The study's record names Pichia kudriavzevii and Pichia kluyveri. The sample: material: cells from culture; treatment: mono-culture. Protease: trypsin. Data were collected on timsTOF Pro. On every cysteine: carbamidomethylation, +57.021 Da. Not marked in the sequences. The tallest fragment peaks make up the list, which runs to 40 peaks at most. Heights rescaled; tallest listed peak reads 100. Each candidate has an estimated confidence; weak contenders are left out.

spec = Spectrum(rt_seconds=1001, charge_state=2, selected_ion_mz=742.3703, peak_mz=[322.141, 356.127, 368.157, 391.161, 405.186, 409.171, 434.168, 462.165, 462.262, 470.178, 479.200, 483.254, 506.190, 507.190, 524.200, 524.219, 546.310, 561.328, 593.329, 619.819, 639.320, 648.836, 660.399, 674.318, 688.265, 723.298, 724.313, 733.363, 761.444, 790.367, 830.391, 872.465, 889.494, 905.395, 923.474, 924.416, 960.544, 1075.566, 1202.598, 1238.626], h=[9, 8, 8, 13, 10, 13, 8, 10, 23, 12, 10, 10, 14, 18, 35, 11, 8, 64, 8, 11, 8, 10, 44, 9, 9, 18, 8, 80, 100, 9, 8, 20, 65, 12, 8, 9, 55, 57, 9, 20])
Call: SGTYDAQTVVDTVK
Certainty: 0.99
Matched intensity: 76%; Bonds covered: 8 of 13; Cleavage: one end was not made by the enzyme
Labelled peaks: 322.141 -> int. GTY, 391.161 -> b4-H2O+, 409.171 -> b4+, 462.262 -> y4+, 506.190 -> b5-H2O+, 524.200 -> b5+, 561.328 -> y5+, 619.819 -> y11++, 660.399 -> y6+, 723.298 -> b7+, 733.363 -> parent-H2O++, 761.444 -> y7+, 872.465 -> y8-NH3+, 889.494 -> y8+, 905.395 -> b9-H2O+, 960.544 -> y9+, 1075.566 -> y10+, 1238.626 -> y11+